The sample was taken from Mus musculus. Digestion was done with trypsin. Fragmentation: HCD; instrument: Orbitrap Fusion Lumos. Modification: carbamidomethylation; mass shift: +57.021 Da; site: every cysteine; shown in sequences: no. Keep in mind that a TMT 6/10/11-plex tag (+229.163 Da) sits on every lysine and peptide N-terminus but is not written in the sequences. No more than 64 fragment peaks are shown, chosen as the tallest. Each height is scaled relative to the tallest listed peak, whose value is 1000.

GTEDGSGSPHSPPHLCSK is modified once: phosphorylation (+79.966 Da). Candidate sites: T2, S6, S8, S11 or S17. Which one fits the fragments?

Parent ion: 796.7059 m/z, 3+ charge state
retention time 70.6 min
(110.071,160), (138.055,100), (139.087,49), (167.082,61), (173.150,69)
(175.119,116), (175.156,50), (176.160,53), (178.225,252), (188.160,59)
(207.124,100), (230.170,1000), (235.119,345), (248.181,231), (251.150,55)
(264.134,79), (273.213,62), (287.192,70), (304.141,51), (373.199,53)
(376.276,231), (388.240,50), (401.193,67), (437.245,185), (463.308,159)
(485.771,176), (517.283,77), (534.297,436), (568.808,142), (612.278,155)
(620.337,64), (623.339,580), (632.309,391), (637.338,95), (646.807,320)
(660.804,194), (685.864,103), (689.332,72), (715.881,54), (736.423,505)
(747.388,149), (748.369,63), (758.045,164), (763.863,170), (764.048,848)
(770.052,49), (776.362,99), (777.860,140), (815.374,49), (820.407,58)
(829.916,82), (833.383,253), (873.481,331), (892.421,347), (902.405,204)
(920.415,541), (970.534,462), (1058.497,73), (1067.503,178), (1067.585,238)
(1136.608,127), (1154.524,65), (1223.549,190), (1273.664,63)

The site is S11: GTEDGSGSPHS[Phospho]PPHLCSK. It is S11, and not S8, that fits b8 at 920.415 and b10 at 1154.524. Supporting ion data: b6 at 776.362, b7 at 833.383 and b8 at 920.415. Fit: S11, not S6. y3 at 623.339, y4 at 736.423 and y6 at 970.534 will fit S11 but will not fit S17.

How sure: very high, 99%
Ions assigned:
110.071,imm. H
207.124,internal PH-CO
230.170,whole tag
235.119,internal PH
251.150,internal HL
287.192,b1
376.276,y1
388.240,b2
437.245,y5(2+)
463.308,y2
485.771,y6(2+)
517.283,b3
534.297,y7(2+)
568.808,y8-H3PO4(2+)
612.278,b11-H3PO4(2+)
623.339,y3
632.309,b4
637.338,y9-H3PO4(2+)
660.804,b12-H3PO4(2+)
685.864,y10-H3PO4(2+)
689.332,b5
736.423,y4
748.369,a6
764.048,precursor-H3PO4(3+)
776.362,b6
777.860,b14-H3PO4(2+)
815.374,b7-H2O
829.916,y14-H3PO4(2+)
833.383,b7
873.481,y5
892.421,a8
902.405,b8-H2O
920.415,b8
970.534,y6
1067.585,y7
1136.608,y8-H3PO4
1154.524,b10
1223.549,b11-H3PO4
1273.664,y9-H3PO4